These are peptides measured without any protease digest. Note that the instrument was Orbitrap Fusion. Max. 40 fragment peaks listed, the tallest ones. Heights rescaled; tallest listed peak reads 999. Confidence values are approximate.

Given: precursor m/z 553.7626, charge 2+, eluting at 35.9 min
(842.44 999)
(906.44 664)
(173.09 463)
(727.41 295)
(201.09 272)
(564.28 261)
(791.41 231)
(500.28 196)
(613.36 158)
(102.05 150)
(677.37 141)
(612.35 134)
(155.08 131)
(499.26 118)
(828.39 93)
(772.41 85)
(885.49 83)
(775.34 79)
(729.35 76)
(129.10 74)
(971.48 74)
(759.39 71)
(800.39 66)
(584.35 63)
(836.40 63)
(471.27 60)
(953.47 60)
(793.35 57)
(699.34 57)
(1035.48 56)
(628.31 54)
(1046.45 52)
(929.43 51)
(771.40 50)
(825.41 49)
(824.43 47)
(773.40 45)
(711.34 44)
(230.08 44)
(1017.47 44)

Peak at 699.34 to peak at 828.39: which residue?
Subtraction gives 129.05, which matches the residue mass of glutamate (E) (129.04).

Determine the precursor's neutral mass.
1105.511 Da, from (m/z − 1.00728) × 2.

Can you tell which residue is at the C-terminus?
L/I = leucine or isoleucine.

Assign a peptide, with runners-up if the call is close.
AEDNIREM(+15.99)L [99%]

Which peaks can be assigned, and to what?
y4 at 564.28, y5 at 677.37, y6 at 791.41, y7 at 906.44, y8 at 1035.48, b2 at 201.09, b6 at 699.34, b7 at 828.39, y4-CH4SO at 500.28, y5-CH4SO at 613.36, y6-CH4SO at 727.41, y6-H2O at 773.40, y7-CH4SO at 842.44, y8-CH4SO at 971.48, y8-H2O at 1017.47, a2 at 173.09, a7 at 800.39, int. DN at 230.08, int. DNIR at 499.26, E immonium at 102.05

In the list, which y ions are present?
y4, y5, y6, y7 and y8.